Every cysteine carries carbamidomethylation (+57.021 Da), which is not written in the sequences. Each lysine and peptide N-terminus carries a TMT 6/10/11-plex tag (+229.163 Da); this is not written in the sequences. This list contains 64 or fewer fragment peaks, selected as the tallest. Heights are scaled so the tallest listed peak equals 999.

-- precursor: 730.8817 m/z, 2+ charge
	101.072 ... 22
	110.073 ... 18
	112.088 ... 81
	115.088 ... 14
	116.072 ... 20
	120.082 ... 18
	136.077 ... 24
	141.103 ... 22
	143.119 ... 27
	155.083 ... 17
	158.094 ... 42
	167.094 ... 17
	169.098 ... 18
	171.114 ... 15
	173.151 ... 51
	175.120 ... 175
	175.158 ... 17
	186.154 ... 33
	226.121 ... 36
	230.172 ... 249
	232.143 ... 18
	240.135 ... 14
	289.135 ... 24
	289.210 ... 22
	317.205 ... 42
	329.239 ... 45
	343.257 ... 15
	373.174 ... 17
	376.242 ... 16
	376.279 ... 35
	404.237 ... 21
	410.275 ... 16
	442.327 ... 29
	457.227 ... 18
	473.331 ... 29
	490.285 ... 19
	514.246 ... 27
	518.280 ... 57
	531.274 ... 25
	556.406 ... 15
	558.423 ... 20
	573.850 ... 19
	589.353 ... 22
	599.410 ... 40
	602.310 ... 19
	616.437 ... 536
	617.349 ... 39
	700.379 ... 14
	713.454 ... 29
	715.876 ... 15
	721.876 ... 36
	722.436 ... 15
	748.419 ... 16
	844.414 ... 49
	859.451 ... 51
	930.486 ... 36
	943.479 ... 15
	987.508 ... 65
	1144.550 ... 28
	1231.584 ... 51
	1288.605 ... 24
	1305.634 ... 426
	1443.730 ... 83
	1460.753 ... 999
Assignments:
- 101.072: imm. Q
- 112.088: imm. R-17
- 158.094: y1-17
- 175.120: y1
- 226.121: internal AGP
- 230.172: intact tag
- 289.135: y2-17
- 289.210: a1
- 317.205: b1
- 376.242: a2
- 404.237: b2
- 457.227: y4-17
- 490.285: a3
- 514.246: y5-17
- 518.280: b3
- 531.274: y5
- 589.353: a4
- 602.310: y6
- 617.349: b4
- 721.876: precursor-18^2+
- 844.414: y8
- 859.451: b6
- 930.486: b7
- 943.479: y9
- 987.508: b8
- 1144.550: y11
- 1460.753: precursor
Assignment: SSNVNQAGPAMR, 90%
Mods: only the fixed ones | Monoisotopic mass: 1459.7405 Da | Precursor error: +5.7 ppm | Bonds covered: 8 of 11 | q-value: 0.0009 | Source protein: ABC-type transporter, permease component: cytochrome c assembly (H16_A3449, Q0K654) | Location: 2-13 | Residues the ladder does not order: N5-Q6, P9-M11

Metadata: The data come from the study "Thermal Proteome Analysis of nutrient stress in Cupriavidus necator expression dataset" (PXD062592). Sample source (organism): Cupriavidus necator H16. Sample details: strain: H16; material: cells. Proteolytic enzyme: trypsin. The instrument used was Q Exactive. Note that fragments of known charge are reported as if singly charged.